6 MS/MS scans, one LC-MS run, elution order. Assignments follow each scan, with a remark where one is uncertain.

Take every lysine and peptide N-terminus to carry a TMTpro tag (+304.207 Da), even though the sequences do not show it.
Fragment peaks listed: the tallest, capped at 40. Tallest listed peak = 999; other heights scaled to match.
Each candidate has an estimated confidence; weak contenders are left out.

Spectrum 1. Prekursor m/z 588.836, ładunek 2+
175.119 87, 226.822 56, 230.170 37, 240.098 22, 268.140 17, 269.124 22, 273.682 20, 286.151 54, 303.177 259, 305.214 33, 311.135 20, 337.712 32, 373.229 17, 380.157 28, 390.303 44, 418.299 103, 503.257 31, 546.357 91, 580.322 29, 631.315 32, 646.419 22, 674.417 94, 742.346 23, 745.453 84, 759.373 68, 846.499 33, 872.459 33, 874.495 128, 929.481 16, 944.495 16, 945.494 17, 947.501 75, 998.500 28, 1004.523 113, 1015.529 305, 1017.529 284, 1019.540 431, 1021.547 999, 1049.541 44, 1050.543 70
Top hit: LQQAEQR (0.99)
Modifications: only the fixed ones | Elemental formula: C43[13C]7H86N14[15N]2O16 | Order not fixed by the main ion series: none
Annotated peaks:
* 175.119 = y(1)
* 286.151 = y(2)-NH3
* 303.177 = y(2)
* 305.214 = tag ion
* 390.303 = a(1)
* 418.299 = b(1)
* 503.257 = y(4)
* 546.357 = b(2)
* 580.322 = p-NH3²⁺
* 631.315 = y(5)
* 646.419 = a(3)
* 674.417 = b(3)
* 742.346 = y(6)-NH3
* 745.453 = b(4)
* 759.373 = y(6)
* 846.499 = a(5)
* 874.495 = b(5)

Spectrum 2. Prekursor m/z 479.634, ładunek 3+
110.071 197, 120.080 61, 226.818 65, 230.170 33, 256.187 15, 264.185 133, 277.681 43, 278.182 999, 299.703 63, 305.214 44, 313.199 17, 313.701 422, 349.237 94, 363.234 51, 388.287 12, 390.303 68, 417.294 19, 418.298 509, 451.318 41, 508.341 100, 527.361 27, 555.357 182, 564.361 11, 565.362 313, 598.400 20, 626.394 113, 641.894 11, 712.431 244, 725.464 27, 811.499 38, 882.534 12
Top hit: IHAVFGGK (0.99)
Modifications: only the fixed ones | Elemental formula: C55[13C]14H111N13[15N]4O15 | Order not fixed by the main ion series: none
Annotated peaks:
* 110.071 = Imm-H
* 120.080 = Imm-F
* 278.182 = b(2)²⁺
* 305.214 = tag ion
* 313.701 = b(3)²⁺
* 363.234 = b(4)²⁺
* 390.303 = a(1)
* 418.298 = b(1)
* 451.318 = y(1)
* 508.341 = y(2)
* 527.361 = a(2)
* 555.357 = b(2)
* 565.362 = y(3)
* 598.400 = a(3)
* 626.394 = b(3)
* 712.431 = y(4)
* 725.464 = b(4)
* 811.499 = y(5)
* 882.534 = y(6)

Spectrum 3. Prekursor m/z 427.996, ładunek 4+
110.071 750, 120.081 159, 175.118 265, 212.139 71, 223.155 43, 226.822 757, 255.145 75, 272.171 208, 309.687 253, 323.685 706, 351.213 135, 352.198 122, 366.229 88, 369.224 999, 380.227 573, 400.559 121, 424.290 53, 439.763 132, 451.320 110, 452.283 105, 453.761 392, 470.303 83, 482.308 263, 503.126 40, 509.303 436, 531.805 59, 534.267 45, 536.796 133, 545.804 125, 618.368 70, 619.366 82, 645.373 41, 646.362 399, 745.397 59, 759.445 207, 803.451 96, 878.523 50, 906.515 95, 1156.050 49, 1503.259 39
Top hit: FGHLFPSHLPPR (0.99)
Modifications: only the fixed ones | Elemental formula: C76[13C]7H122N20[15N]2O17 | Order not fixed by the main ion series: P6-S7
Annotated peaks:
* 110.071 = Imm-H
* 120.081 = Imm-F
* 175.118 = y(1)
* 255.145 = y(2)-NH3
* 272.171 = y(2)
* 323.685 = b(3)²⁺
* 351.213 = y(3)-H2O
* 352.198 = y(3)-NH3
* 369.224 = y(3)
* 380.227 = b(4)²⁺
* 424.290 = a(1)
* 452.283 = b(1)
* 453.761 = b(5)²⁺
* 482.308 = y(4)
* 509.303 = b(2)
* 536.796 = b(7)-H2O²⁺
* 545.804 = b(7)²⁺
* 618.368 = a(3)
* 619.366 = y(5)
* 646.362 = b(3)
* 759.445 = b(4)
* 803.451 = y(7)
* 878.523 = a(5)
* 906.515 = b(5)

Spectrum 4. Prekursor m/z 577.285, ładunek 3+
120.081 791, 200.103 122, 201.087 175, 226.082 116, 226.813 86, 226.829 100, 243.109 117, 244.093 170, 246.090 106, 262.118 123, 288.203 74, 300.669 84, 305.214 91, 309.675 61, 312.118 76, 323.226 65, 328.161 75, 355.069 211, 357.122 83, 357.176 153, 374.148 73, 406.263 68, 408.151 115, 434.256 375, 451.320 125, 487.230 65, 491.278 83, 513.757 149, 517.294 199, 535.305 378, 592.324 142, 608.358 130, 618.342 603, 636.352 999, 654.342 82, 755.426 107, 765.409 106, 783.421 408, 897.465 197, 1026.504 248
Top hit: ETTFNELMNQQA (0.99)
Modifications: only the fixed ones | Elemental formula: C67[13C]7H117N17[15N]2O26S | Order not fixed by the main ion series: L7-A12
Annotated peaks:
* 120.081 = Imm-F
* 200.103 = y(2)-H2O
* 201.087 = y(2)-NH3
* 226.082 = internal-NE-H2O
* 243.109 = internal-NQ
* 244.093 = internal-NE
* 246.090 = internal-MN
* 262.118 = internal-FN
* 305.214 = tag ion
* 328.161 = y(3)-H2O
* 357.176 = internal-NEL
* 374.148 = internal-MNQ
* 406.263 = a(1)
* 434.256 = b(1)
* 487.230 = internal-LMNQ
* 517.294 = b(2)-H2O
* 535.305 = b(2)
* 608.358 = a(3)
* 618.342 = b(3)-H2O
* 636.352 = b(3)
* 755.426 = a(4)
* 765.409 = b(4)-H2O
* 783.421 = b(4)
* 897.465 = b(5)
* 1026.504 = b(6)

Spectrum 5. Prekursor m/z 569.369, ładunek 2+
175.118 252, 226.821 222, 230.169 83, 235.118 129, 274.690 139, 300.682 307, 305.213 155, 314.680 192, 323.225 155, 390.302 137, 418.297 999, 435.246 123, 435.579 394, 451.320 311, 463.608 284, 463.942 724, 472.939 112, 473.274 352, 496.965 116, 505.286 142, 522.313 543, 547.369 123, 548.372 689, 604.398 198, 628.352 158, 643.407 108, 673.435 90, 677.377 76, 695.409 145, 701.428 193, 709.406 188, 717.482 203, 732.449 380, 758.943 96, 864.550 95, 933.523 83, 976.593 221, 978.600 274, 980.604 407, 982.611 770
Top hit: SVLIFVR (0.90)
Modifications: only the fixed ones | Elemental formula: C48[13C]7H93N11[15N]2O12 | Order not fixed by the main ion series: S1-L3
Annotated peaks:
* 175.118 = y(1)
* 305.213 = tag ion
* 604.398 = b(3)
* 717.482 = b(4)
* 864.550 = b(5)

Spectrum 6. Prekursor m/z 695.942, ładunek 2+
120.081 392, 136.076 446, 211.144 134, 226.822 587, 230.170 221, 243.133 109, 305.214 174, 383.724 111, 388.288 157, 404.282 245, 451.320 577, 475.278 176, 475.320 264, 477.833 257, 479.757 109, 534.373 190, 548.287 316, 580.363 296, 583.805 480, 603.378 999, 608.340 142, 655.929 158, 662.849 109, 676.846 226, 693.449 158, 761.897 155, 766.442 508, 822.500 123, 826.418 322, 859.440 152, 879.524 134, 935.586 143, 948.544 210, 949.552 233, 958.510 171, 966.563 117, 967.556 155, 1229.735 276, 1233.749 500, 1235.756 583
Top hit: FLGSLLIAPR (0.60); else other (0.40)
Annotated peaks:
* 120.081 = Imm-F
* 305.214 = tag ion
* 822.500 = b(5)
* 935.586 = b(6)
Probable second peptide in the scan: VAQYISFLELNQIAKK [z=4] - y(1) 451.320, b(2) 475.320, b(3) 603.378, b(4) 766.442, b(5) 879.524, b(6) 966.563

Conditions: Digestion enzyme: trypsin. Data were collected on Orbitrap Fusion Lumos.